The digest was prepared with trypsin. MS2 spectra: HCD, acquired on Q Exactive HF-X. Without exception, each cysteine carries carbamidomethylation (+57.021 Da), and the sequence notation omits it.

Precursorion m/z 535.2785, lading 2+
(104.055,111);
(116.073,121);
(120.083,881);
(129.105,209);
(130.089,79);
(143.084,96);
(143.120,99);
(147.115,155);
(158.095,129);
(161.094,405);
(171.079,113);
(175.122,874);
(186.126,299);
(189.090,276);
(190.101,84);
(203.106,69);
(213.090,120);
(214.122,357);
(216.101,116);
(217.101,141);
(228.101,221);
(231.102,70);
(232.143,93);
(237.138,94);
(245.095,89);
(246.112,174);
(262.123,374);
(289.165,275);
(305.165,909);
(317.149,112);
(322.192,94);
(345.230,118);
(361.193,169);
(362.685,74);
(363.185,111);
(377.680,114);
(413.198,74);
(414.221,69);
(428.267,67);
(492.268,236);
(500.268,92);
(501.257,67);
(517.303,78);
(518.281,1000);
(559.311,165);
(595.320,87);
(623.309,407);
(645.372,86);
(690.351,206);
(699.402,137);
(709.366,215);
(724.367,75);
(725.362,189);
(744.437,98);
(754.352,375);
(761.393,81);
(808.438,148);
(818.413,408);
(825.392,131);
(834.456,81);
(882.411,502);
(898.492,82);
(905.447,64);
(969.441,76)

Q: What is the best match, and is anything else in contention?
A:
  FNVNTM(ox)LSK - 0.99

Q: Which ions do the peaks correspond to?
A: imm. F at 120.083 | b2 at 262.123 | y6 at 709.366 | y1-H2O at 129.105 | b3 at 361.193 | y1 at 147.115 | y7 at 808.438 | imm. M at 104.055 | y7-CH4SO at 744.437 | b2-NH3 at 245.095 | y5 at 595.320 | y1-NH3 at 130.089 | y8-NH3 at 905.447